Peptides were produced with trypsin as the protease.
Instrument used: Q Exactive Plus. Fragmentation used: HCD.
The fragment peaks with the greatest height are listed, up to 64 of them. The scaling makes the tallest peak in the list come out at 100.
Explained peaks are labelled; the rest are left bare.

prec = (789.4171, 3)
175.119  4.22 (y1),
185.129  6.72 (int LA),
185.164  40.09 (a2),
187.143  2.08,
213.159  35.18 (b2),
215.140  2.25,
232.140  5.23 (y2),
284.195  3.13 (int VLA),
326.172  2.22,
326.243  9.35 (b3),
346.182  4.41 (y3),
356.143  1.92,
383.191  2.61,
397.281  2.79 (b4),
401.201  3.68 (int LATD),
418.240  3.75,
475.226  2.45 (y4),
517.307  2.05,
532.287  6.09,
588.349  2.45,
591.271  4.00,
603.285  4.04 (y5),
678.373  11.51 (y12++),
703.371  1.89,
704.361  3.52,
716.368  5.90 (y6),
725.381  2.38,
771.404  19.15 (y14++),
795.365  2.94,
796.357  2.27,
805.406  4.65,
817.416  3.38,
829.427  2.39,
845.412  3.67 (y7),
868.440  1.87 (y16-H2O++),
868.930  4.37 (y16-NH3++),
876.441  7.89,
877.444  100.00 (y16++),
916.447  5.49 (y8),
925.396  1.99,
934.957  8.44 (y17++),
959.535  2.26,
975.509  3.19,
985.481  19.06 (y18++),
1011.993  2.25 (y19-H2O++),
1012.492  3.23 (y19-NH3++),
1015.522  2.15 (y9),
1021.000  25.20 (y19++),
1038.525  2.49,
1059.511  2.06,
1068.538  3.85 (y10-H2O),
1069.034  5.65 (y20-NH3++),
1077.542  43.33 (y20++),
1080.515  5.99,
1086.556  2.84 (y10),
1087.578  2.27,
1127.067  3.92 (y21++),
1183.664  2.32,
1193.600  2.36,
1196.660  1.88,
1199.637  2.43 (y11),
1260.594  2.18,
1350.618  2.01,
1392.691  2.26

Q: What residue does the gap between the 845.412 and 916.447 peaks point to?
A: Measured gap 71.035 versus residue mass 71.037: a match to alanine (A).

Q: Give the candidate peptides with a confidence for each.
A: IVLATDPDADRLAVAELQENGR (confidence 99%)

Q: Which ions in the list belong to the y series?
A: y1, y2, y3, y4, y5, y6, y7, y8, y9, y10, y11, y12, y14, y16, y17, y18, y19, y20 and y21.

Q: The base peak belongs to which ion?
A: Ion y16++ is the peak at m/z 877.444: the last 16 residues (PDADRLAVAELQENGR), charge 2+.

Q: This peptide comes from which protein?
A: Glucose 1,6-bisphosphate synthase (Pgm2l1, Q8CAA7), residues 327 to 348.

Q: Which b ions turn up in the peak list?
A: b2, b3 and b4.